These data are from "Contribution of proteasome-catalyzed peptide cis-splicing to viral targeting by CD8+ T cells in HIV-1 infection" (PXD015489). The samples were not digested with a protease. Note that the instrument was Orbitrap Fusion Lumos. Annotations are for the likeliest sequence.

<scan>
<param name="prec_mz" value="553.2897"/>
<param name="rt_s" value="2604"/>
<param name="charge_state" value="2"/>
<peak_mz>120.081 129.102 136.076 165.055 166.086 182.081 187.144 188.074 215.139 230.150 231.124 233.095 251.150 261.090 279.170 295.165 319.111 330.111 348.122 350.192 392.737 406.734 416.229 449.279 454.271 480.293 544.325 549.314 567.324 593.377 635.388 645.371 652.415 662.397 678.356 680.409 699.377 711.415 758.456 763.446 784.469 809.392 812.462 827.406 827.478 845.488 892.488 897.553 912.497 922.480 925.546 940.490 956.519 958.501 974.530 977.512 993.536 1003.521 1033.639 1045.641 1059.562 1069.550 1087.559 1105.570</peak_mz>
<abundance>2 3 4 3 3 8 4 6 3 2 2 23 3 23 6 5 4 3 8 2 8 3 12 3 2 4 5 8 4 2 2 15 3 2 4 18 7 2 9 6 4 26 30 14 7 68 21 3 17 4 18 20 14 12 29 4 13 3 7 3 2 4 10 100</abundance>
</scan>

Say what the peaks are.
- y1 +F, 166.086
- y2 +L, 279.170
- y3 +H, 416.229
- y4 +K, 544.325
- y5 +T, 645.371
- y6 +L, 758.456
- y7 +S, 845.488
- y8 +E, 974.530
- b2 +ME, 261.090
- b3 +S, 348.122
- b7, 827.406
- b8 +L, 940.490
- y7-H2O, 827.478
- y8-H2O, 956.519
- b3-H2O, 330.111
- b7-H2O, 809.392
- b8-H2O, 922.480
- a2, 233.095
- a8, 912.497
- parent, 1105.570
- int LT-CO, 187.144
- int LT, 215.139
- int TK, 230.150
- int HL, 251.150
- int LTKH, 480.293
- immonium F, 120.081

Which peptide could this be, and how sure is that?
{"MESLTKHLF": "very high, 99%"}

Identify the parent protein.
Stalled ribosome sensor GCN1 (GCN1, Q92616), residues 335 to 343.

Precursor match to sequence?
The computed m/z is 553.2892; the error is therefore +1.0 ppm.

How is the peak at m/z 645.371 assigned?
Identity of m/z 645.371: y5 - the last 5 residues (TKHLF), charge 1+.